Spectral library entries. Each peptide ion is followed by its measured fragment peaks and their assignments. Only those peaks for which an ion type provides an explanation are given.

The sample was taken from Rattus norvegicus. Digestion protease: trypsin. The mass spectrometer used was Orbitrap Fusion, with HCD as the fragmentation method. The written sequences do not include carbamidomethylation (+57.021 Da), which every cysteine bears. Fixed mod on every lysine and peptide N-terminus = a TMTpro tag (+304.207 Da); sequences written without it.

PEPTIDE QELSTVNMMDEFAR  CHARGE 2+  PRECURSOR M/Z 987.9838
120.081 8 F immonium
158.092 6 y1-NH3
175.119 42 y1
229.129 9 y2-NH3
245.077 5 DE internal
305.214 23 intact tag
376.198 6 y3-NH3
393.225 25 y3
405.279 13 a1
433.273 37 b1
522.267 100 y4
534.322 9 a2
562.316 35 b2
637.293 5 y5
647.404 7 a3
675.399 21 b3
744.421 4 b4-H2O
762.431 11 b4
768.337 5 y6
845.469 11 b5-H2O
863.478 11 b5
899.373 8 y7
944.539 6 b6-H2O
978.979 7 prec-H2O(2+)
979.465 7 prec-NH3(2+)
996.391 6 y8-NH3
1013.414 9 y8
1076.590 12 b7
1112.488 11 y9
1207.637 5 b8
1213.529 6 y10
1300.565 23 y11
1413.648 15 y12
1542.694 13 y13
Probability correct: 0.99

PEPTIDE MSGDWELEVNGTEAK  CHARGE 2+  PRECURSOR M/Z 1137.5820
305.214 68 intact tag
408.260 21 a1
436.255 46 b1
451.320 80 y1
522.357 66 y2
523.288 16 b2
633.387 13 y3-H2O
651.399 15 y3
695.335 100 b4
752.446 26 y4
809.469 29 y5
881.413 35 b5
923.511 48 y6
1010.456 68 b6
1022.578 29 y7
1123.544 21 b7
1133.612 11 y8-H2O
1151.618 14 y8
1252.582 46 b8
1264.705 13 y9
1351.650 27 b9
1393.746 13 y10
Probability correct: 0.99

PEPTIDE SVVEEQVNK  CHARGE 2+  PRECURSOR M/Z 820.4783
305.214 58 intact tag
364.251 12 a1
392.246 69 b1
451.320 100 y1
463.320 25 a2
473.304 12 b2-H2O
491.315 68 b2
548.336 8 y2-NH3
562.388 12 a3
565.363 61 y2
590.383 50 b3
664.431 35 y3
691.432 7 a4
719.426 45 b4
775.462 12 y4-NH3
792.490 26 y4
811.472 10 prec-H2O(2+)
848.467 49 b5
921.532 25 y5
948.530 10 a6
976.526 63 b6
1050.573 19 y6
1075.594 30 b7
1149.644 11 y7
1189.636 10 b8
Probability correct: 0.99

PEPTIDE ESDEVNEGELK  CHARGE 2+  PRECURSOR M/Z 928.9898
305.214 35 intact tag
406.262 10 a1
430.157 3 NEGE internal
434.257 41 b1
451.320 100 y1
521.288 9 b2
564.403 39 y2
618.305 3 b3-H2O
636.315 55 b3
693.446 10 y3
737.363 18 a4
750.467 41 y4
765.358 56 b4
836.430 11 a5
861.502 6 y5-H2O
864.426 41 b5
879.510 17 y5
919.984 9 prec-H2O(2+)
978.468 25 b6
993.553 29 y6
1079.516 4 a7
1092.620 8 y7
1107.511 25 b7
1164.533 8 b8
1203.658 6 y8-H2O
1221.662 9 y8
1265.584 7 a9
1275.560 4 b9-H2O
1276.547 4 b9-NH3
1293.575 22 b9
1406.660 11 b10
1423.719 6 y10
Probability correct: 0.99